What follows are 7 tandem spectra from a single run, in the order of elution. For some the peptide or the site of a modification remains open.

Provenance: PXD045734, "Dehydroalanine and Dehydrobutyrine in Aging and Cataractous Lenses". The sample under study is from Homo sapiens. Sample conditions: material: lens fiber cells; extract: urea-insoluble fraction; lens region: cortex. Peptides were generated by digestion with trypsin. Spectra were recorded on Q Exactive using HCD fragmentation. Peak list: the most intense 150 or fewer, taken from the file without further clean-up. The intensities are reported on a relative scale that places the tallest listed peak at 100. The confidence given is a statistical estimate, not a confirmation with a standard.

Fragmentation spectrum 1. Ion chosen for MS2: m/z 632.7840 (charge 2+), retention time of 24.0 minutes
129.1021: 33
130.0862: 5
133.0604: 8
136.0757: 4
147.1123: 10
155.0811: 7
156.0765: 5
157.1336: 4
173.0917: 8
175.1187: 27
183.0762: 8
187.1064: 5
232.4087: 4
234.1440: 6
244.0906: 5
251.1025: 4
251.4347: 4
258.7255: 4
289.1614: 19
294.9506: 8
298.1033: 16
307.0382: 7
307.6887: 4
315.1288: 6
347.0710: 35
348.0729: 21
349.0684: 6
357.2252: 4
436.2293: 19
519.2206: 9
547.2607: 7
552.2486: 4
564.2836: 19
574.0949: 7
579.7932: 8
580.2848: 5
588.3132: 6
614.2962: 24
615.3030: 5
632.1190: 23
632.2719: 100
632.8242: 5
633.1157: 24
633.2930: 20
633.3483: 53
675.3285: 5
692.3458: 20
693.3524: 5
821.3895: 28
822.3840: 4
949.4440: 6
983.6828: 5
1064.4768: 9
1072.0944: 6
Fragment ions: 175.12 -> y1 | 289.16 -> y2 | 436.23 -> y3 | 564.28 -> y4 | 692.35 -> y5 | 821.39 -> y6 | 949.44 -> y7 | 1064.48 -> y8 | 547.26 -> y4-NH3 | 183.08 -> b2-H2O | 298.10 -> b3-H2O | 173.09 -> a2 | 244.09 -> internal N[Deamidated]Q | 315.13 -> internal AN[Deamidated]Q | 693.35 -> y5 iso1
Suggested sequence: EAN[Deamidated]QQ[Deamidated]QQFNR
How sure: high, 95%
Precursor neutral mass: 1263.553 Da
Stretches of unproven order: E1-A2

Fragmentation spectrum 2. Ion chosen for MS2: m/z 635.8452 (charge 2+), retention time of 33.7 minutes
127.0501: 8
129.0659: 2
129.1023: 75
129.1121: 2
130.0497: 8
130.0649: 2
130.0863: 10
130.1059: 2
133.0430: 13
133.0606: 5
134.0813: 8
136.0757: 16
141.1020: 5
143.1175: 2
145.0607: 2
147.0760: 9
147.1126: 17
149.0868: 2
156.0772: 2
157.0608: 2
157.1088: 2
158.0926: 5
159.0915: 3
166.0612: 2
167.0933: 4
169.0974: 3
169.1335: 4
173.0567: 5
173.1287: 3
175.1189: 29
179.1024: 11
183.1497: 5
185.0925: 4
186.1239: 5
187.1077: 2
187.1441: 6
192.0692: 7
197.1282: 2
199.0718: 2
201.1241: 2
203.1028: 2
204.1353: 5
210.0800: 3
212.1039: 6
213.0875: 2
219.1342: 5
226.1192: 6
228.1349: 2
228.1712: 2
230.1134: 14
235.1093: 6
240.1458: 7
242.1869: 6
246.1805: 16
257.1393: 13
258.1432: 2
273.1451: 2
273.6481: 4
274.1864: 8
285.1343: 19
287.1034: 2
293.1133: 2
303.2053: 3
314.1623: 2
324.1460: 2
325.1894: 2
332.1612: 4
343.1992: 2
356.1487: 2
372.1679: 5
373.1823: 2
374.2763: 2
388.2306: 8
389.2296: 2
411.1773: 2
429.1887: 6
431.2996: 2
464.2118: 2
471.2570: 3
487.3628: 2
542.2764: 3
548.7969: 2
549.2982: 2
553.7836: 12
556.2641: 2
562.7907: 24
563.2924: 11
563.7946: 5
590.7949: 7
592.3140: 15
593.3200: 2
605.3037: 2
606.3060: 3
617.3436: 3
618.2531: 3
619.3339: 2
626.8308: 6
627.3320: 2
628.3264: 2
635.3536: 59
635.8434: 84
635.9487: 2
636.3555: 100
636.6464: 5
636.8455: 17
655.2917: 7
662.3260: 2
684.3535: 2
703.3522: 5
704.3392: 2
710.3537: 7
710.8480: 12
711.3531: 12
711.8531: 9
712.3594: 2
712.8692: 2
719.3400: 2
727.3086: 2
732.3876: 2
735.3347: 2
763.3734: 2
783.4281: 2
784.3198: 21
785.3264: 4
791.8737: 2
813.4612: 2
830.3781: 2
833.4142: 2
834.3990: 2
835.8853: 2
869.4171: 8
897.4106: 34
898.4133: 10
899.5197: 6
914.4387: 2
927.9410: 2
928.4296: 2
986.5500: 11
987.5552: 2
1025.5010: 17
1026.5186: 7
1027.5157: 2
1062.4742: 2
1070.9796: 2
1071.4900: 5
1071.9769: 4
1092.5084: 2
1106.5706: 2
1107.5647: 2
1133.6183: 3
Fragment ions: 147.11 -> y1 | 246.18 -> y2 | 374.28 -> y3 | 487.36 -> y4 | 899.52 -> y7 | 986.55 -> y8 | 1133.62 -> y9 | 285.13 -> b2 | 372.17 -> b3 | 784.32 -> b6 | 897.41 -> b7 | 1025.50 -> b8 | 562.79 -> b9++ | 129.10 -> y1-H2O | 130.09 -> y1-NH3 | 228.17 -> y2-H2O | 1106.57 -> b9-H2O | 553.78 -> b9-H2O++ | 257.14 -> a2 | 869.42 -> a7 | 635.84 -> prec++ | 332.16 -> internal FSP | 258.14 -> a2 iso1 | 563.29 -> b9++ iso1 | 563.79 -> b9++ iso2 | 785.33 -> b6 iso1 | 898.41 -> b7 iso1 | 987.56 -> y8 iso1 | 1107.56 -> b9-H2O iso1
Suggested sequence: HFSPE[Carbamidomethyl]ELKVK
How sure: low, 55%
Other candidates: HFSPEE[Carbamidomethyl]LKVK, very low, 20%; another sequence or form, very low, 25%
These differ only in where the modification sits.
Precursor neutral mass: 1269.676 Da

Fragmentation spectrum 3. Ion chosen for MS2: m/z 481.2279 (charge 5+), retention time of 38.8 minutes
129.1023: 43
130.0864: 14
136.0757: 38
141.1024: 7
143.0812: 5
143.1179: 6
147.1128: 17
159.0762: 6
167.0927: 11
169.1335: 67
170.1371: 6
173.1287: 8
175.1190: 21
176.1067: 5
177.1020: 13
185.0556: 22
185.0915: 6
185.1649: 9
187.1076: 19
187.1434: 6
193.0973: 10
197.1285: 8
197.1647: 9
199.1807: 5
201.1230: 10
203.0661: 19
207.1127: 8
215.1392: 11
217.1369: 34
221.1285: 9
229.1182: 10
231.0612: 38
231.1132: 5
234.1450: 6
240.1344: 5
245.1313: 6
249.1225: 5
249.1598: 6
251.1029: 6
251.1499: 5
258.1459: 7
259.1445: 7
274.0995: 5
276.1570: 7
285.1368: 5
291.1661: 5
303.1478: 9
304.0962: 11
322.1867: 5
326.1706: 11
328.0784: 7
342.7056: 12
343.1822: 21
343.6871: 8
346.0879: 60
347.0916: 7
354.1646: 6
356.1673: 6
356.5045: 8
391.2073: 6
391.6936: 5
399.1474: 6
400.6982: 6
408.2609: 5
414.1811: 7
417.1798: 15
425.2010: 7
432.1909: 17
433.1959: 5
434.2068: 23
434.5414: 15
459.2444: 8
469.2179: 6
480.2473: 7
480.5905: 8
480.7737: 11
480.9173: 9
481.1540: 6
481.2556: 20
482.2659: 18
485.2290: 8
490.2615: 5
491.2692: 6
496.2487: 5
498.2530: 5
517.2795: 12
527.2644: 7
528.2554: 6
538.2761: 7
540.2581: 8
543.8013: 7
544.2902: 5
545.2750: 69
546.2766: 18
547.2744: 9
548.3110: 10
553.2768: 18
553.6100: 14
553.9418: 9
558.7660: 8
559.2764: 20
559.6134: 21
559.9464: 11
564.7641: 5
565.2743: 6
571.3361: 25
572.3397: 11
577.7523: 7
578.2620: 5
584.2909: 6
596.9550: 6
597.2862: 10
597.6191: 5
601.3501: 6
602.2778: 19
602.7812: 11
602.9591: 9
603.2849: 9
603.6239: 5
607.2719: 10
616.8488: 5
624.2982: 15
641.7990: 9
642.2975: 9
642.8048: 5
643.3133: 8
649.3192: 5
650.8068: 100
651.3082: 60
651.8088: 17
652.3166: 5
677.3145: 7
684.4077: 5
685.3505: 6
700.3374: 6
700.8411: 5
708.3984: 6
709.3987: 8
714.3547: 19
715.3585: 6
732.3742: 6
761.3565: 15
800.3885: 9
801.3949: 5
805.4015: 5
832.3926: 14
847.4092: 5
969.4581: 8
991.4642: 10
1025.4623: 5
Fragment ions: 147.11 -> y1 | 276.16 -> y2 | 624.30 -> y5 | 761.36 -> y6 | 832.39 -> y7 | 969.46 -> y8 | 485.23 -> y8++ | 558.77 -> y9++ | 602.28 -> y10++ | 650.81 -> y11++ | 434.21 -> y11+++ | 700.34 -> y12++ | 303.15 -> b2 | 432.19 -> b3 | 545.28 -> b4 | 129.10 -> y1-H2O | 130.09 -> y1-NH3 | 258.15 -> y2-H2O | 607.27 -> y5-NH3 | 641.80 -> y11-H2O++ | 642.30 -> y11-NH3++ | 285.14 -> b2-H2O | 414.18 -> b3-H2O | 527.26 -> b4-H2O | 517.28 -> a4 | 346.09 -> internal DDD | 469.22 -> internal PSFH | 540.26 -> internal PSFHA | 677.31 -> internal PSFHAH | 136.08 -> immonium Y | 347.09 -> internal DDD iso1 | 433.20 -> b3 iso1 | 434.54 -> y11+++ iso1 | 546.28 -> b4 iso1 | 602.78 -> y10++ iso1 | 603.28 -> y10++ iso2 | 642.80 -> y11-NH3++ iso1 | 651.31 -> y11++ iso1 | 651.81 -> y11++ iso2 | 652.32 -> y11++ iso3 | 700.84 -> y12++ iso1
Suggested sequence: K[Carbamyl]MEIIDDDVPSFHAHGYQEK
How sure: moderate, 75%
Other candidates: [Carbamyl]-KMEIIDDDVPSFHAHGYQEK, very low, 15%
These differ only in where the modification sits.
Precursor neutral mass: 2401.103 Da

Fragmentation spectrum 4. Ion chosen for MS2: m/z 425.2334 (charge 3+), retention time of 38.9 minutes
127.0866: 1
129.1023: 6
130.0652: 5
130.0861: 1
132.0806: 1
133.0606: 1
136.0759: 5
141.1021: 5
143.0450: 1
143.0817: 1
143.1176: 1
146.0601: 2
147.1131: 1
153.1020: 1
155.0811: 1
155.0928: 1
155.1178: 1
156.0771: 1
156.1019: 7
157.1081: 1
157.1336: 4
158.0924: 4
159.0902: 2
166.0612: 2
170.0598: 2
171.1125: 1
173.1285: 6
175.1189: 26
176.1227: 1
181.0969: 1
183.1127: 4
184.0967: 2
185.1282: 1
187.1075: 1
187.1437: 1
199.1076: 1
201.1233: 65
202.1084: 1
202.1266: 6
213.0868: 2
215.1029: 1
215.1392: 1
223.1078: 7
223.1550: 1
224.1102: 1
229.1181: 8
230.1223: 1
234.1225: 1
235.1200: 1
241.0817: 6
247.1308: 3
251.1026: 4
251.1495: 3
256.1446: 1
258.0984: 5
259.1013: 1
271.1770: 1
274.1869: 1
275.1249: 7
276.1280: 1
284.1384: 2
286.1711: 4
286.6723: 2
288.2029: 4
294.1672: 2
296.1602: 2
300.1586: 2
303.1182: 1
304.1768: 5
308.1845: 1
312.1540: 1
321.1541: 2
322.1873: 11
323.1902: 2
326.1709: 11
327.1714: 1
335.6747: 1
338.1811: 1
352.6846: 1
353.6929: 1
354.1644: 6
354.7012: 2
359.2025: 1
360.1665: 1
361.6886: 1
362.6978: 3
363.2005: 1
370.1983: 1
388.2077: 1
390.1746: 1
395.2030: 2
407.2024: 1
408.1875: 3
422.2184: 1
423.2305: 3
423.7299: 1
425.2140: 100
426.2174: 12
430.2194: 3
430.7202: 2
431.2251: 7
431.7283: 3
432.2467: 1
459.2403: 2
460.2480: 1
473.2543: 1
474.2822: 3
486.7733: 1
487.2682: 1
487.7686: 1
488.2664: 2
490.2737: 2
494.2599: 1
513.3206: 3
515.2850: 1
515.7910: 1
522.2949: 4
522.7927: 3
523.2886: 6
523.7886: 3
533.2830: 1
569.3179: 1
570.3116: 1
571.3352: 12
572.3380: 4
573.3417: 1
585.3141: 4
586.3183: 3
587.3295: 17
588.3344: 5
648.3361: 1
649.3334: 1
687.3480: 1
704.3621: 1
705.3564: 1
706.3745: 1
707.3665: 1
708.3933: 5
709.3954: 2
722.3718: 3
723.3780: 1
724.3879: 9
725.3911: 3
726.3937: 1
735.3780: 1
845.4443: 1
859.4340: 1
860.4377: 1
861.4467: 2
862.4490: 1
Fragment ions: 175.12 -> y1 | 288.20 -> y2 | 474.28 -> y3 | 587.33 -> y4 | 294.17 -> y4++ | 724.39 -> y5 | 362.70 -> y5++ | 861.45 -> y6 | 431.23 -> y6++ | 487.77 -> y7++ | 523.29 -> y8++ | 229.12 -> b2 | 300.16 -> b3 | 157.11 -> y1-H2O | 158.09 -> y1-NH3 | 271.18 -> y2-NH3 | 569.32 -> y4-H2O | 707.37 -> y5-NH3 | 201.12 -> a2 | 157.13 -> internal IA-CO | 185.13 -> internal IA | 223.16 -> internal IH-CO | 247.13 -> internal HH-CO | 251.15 -> internal IH | 275.12 -> internal HH | 322.19 -> internal AIH | 388.21 -> internal IHH | 159.09 -> immonium W | 176.12 -> y1 iso1 | 202.13 -> a2 iso1 | 230.12 -> b2 iso1 | 276.13 -> internal HH iso1 | 323.19 -> internal AIH iso1 | 363.20 -> y5++ iso1 | 431.73 -> y6++ iso1 | 523.79 -> y8++ iso1 | 588.33 -> y4 iso1 | 725.39 -> y5 iso1 | 726.39 -> y5 iso2 | 862.45 -> y6 iso1
Suggested sequence: DIAIHHP[Oxidation]WIR
How sure: low, 55%
Other candidates: DIAIHHPW[Oxidation]IR, very low, 15%; another sequence or form, very low, 30%
These differ only in where the modification sits.
Precursor neutral mass: 1272.678 Da

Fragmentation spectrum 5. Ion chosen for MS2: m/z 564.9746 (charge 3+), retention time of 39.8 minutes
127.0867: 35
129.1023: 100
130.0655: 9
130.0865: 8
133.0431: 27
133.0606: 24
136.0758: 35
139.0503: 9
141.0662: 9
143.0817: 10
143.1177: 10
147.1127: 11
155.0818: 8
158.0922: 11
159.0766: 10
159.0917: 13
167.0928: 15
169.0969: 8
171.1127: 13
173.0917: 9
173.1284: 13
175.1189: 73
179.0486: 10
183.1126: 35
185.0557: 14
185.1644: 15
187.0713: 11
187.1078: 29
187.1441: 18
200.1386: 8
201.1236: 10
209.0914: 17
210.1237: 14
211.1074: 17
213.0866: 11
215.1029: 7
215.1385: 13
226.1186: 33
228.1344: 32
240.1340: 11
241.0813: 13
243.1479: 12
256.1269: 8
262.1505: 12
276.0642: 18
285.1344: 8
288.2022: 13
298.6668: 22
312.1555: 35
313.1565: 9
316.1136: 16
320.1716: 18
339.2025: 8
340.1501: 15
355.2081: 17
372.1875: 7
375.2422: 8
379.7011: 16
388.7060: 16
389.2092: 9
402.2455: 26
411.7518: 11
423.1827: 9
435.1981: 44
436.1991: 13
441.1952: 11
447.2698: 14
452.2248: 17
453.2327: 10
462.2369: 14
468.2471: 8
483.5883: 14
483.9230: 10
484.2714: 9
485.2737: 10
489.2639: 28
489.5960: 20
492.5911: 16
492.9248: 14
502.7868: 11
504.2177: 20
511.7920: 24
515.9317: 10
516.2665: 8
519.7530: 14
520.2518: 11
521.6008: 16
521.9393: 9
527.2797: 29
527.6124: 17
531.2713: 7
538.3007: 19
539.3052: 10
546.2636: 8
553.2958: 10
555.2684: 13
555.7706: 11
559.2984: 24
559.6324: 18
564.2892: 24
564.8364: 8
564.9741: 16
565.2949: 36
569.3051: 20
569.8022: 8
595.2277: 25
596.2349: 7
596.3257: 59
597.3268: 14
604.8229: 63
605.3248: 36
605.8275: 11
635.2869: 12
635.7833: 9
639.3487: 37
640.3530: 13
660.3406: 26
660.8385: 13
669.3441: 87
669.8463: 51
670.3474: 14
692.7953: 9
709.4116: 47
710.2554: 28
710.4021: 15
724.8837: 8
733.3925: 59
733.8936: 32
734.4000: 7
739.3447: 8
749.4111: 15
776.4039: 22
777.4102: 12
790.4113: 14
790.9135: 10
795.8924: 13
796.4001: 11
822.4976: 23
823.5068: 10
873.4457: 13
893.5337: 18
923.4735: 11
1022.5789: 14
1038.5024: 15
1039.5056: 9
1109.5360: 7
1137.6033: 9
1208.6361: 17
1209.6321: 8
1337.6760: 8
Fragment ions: 175.12 -> y1 | 288.20 -> y2 | 402.25 -> y3 | 596.33 -> y4 | 298.67 -> y4++ | 709.41 -> y5 | 355.21 -> y5++ | 822.50 -> y6 | 411.75 -> y6++ | 893.53 -> y7 | 447.27 -> y7++ | 1022.58 -> y8 | 511.79 -> y8++ | 1137.60 -> y9 | 569.31 -> y9++ | 1208.64 -> y10 | 604.82 -> y10++ | 1337.68 -> y11 | 669.34 -> y11++ | 733.39 -> y12++ | 489.26 -> y12+++ | 790.41 -> y13++ | 527.28 -> y13+++ | 228.13 -> b2 | 485.27 -> b4 | 158.09 -> y1-NH3 | 502.79 -> y8-H2O++ | 660.34 -> y11-H2O++ | 724.88 -> y12-NH3++ | 210.12 -> b2-H2O | 211.11 -> b2-NH3 | 339.20 -> b3-NH3 | 468.25 -> b4-NH3 | 538.30 -> b5-H2O | 200.14 -> a2 | 559.30 -> prec-NH3+++ | 564.97 -> prec+++ | 316.11 -> internal EAD | 372.19 -> internal NKE | 489.60 -> y12+++ iso1 | 527.61 -> y13+++ iso1 | 539.31 -> b5-H2O iso1 | 559.63 -> prec-NH3+++ iso1 | 569.80 -> y9++ iso1 | 597.33 -> y4 iso1 | 605.32 -> y10++ iso1 | 605.83 -> y10++ iso2 | 660.84 -> y11-H2O++ iso1 | 669.85 -> y11++ iso1 | 670.35 -> y11++ iso2 | 733.89 -> y12++ iso1 | 734.40 -> y12++ iso2 | 790.91 -> y13++ iso1 | 823.51 -> y6 iso1 | 1209.63 -> y10 iso1
Suggested sequence: LNKEADEALLH[Carbamidomethyl]NLR
How sure: high, 90%
Precursor neutral mass: 1691.902 Da
Stretches of unproven order: none

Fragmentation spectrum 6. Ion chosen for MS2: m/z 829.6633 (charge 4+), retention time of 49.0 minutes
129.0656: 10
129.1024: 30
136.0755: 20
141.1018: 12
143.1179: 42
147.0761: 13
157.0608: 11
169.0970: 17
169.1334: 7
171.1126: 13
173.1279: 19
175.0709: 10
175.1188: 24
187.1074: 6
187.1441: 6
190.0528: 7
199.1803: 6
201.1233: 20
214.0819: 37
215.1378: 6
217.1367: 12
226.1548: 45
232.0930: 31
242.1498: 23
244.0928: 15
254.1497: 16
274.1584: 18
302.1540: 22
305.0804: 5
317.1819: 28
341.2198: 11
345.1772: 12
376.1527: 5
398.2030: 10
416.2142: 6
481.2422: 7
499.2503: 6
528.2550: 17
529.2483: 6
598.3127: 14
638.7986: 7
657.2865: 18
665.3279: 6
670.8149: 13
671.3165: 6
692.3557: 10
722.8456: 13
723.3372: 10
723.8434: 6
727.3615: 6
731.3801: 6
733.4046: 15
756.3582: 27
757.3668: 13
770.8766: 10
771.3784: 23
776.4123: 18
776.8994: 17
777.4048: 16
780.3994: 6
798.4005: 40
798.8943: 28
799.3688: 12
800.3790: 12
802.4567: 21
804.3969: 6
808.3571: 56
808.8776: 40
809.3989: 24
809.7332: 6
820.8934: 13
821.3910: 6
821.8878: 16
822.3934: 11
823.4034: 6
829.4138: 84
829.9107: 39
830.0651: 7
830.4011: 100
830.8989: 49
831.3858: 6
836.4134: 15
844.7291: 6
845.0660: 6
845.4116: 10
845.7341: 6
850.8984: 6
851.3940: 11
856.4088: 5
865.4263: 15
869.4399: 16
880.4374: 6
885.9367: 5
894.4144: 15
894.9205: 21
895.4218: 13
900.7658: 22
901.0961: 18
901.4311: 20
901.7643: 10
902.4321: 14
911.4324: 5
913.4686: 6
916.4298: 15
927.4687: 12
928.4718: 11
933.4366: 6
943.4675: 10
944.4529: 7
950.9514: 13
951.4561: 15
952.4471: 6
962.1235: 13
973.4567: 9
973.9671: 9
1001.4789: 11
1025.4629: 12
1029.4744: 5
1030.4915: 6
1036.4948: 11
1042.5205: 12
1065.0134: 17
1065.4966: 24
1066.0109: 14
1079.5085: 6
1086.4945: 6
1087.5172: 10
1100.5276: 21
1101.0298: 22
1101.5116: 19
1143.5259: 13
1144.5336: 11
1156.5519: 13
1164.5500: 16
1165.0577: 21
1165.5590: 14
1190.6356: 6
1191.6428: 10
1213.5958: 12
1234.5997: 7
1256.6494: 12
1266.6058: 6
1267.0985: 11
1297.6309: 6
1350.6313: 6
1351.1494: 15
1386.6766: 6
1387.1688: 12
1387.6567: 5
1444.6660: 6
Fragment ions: nothing assigned
Suggested sequence: no confident match
Precursor neutral mass: 3314.624 Da

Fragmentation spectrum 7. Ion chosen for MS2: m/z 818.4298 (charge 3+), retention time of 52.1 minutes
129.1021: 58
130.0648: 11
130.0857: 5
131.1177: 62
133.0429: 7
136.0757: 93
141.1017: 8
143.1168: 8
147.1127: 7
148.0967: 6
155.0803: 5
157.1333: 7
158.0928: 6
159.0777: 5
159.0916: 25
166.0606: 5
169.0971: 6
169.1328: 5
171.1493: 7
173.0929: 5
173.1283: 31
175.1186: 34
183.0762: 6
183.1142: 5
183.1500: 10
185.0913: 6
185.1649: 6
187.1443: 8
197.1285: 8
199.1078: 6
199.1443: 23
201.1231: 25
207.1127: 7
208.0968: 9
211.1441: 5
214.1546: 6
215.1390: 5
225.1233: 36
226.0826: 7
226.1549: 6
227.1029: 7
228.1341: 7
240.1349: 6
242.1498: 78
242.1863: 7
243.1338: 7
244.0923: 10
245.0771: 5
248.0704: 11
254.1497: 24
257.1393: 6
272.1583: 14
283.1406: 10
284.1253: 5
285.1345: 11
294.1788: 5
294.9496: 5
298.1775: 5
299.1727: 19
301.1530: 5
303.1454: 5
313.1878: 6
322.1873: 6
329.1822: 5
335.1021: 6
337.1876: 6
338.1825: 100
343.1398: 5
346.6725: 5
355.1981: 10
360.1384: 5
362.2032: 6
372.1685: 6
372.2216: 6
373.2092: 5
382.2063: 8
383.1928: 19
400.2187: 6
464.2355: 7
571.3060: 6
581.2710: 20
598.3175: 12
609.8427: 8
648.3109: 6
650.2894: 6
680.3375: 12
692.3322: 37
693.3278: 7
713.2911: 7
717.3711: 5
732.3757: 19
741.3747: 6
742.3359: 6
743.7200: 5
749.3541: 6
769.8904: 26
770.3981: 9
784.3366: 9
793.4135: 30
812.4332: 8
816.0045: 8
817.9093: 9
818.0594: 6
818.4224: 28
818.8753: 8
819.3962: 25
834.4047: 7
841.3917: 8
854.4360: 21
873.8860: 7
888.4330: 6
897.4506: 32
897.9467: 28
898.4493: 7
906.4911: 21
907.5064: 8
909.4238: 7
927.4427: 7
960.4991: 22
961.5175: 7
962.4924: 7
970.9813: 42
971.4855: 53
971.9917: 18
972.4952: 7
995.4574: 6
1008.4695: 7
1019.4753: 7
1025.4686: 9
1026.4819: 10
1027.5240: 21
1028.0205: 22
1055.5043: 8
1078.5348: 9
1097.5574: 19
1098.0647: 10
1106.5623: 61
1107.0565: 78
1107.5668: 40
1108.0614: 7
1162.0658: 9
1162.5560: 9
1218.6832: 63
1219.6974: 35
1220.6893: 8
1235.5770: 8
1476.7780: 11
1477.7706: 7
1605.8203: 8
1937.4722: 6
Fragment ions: 175.12 -> y1 | 338.18 -> y2 | 581.27 -> y4 | 680.34 -> y5 | 793.41 -> y6 | 906.49 -> y7 | 1218.68 -> y10 | 609.84 -> y10++ | 1476.78 -> y12 | 1605.82 -> y13 | 897.45 -> y15++ | 970.98 -> y16++ | 1027.52 -> y17++ | 1106.56 -> y19++ | 242.15 -> b2 | 299.17 -> b3 | 400.22 -> b4 | 1235.58 -> b11 | 158.09 -> y1-NH3 | 888.43 -> y15-H2O++ | 1097.56 -> y19-H2O++ | 1162.07 -> y20-NH3++ | 225.12 -> b2-NH3 | 382.21 -> b4-H2O | 383.19 -> b4-NH3 | 214.15 -> a2 | 372.22 -> a4 | 818.42 -> prec+++ | 159.08 -> internal GT | 185.09 -> internal PS | 187.14 -> internal TL-CO | 197.13 -> internal TL-H2O | 199.11 -> internal EP-CO | 215.14 -> internal TL | 227.10 -> internal EP | 228.13 -> internal VQ | 242.19 -> internal KL | 244.09 -> internal QN[Deamidated] | 254.15 -> internal GTL-H2O | 272.16 -> internal GTL | 313.19 -> internal PSK | 360.14 -> internal TEE | 136.08 -> immonium Y | 897.95 -> y15++ iso1 | 898.45 -> y15++ iso2 | 971.49 -> y16++ iso1 | 971.99 -> y16++ iso2 | 972.50 -> y16++ iso3 | 1028.02 -> y17++ iso1 | 1098.06 -> y19-H2O++ iso1 | 1107.06 -> y19++ iso1 | 1107.57 -> y19++ iso2 | 1108.06 -> y19++ iso3 | 1477.77 -> y12 iso1
Suggested sequence: LQGTLFSTEEEPSKLLVQN[Deamidated]YR
How sure: high, 90%
Other candidates: LQGTLFSTEEEPSKLLVQ[Deamidated]NYR, very low, 10%
These differ only in where the modification sits.
Precursor neutral mass: 2452.268 Da
Stretches of unproven order: L1-Q2, S7-T8, P12-K14, Q18-N19